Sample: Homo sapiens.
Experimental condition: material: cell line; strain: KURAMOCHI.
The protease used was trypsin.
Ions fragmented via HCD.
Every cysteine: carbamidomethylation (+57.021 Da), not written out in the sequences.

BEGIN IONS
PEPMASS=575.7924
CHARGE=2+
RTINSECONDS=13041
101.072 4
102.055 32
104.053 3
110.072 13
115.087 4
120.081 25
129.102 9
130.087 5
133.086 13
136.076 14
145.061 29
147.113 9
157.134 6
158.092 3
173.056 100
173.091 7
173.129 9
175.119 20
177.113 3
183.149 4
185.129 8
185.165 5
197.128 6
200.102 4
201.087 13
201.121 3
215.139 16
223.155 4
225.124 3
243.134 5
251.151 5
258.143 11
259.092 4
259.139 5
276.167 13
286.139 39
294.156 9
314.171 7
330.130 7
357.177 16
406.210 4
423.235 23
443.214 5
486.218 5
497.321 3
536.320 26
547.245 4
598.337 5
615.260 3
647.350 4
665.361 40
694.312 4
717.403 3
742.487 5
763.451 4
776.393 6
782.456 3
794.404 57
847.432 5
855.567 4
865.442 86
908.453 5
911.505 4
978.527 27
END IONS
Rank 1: [Carbamyl]-EIAEELFTR - 0.99
Mods: carbamylation on the N-terminus | Formula: C50H79N13O18 | Precursor error: +3.2 ppm | Source protein: AMP deaminase 2 (AMPD2, Q01433) | Position in protein: 71-79 | Stretches of unproven order: none
Marked peaks: imm E (102.055), imm F (120.081), a1 (145.061), int IA-CO (157.134), y1-NH3 (158.092), b1 (173.056), int AE-CO (173.091), y1 (175.119), int IA (185.129), int AE (201.087), int EL-CO (215.139), int EL-H2O (225.124), int EL (243.134), a2 (258.143), int EE (259.092), y2-NH3 (259.139), y2 (276.167), b2 (286.139), int IAE (314.171), int AEE (330.130), b3 (357.177), y3-NH3 (406.210), y3 (423.235), int IAEE (443.214), b4 (486.218), y4 (536.320), b5 (615.260), y5-H2O (647.350), y5 (665.361), y6-H2O (776.393), y6 (794.404), y7-H2O (847.432), y7 (865.442), y8 (978.527)